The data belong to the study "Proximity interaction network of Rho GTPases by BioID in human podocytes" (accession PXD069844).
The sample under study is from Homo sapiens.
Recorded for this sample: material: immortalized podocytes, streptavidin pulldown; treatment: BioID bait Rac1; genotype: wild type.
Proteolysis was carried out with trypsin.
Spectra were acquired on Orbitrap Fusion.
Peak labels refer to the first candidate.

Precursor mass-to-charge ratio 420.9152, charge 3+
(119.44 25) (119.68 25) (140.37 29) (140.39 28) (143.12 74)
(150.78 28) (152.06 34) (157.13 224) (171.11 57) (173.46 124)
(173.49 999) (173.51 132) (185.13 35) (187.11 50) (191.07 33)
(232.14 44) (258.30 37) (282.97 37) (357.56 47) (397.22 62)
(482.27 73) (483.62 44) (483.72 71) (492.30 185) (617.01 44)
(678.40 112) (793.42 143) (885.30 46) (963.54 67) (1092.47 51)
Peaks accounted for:
a(2)	157.13
b(2)	185.13
y(2)	232.14
y(6)++	397.22
y(8)++	482.27
y(4)	492.30
y(5)	678.40
y(6)	793.42
y(8)	963.54
Top hit: ALLGLDK(cm)FLGR (75%)
Precursor neutral mass: 1259.724 Da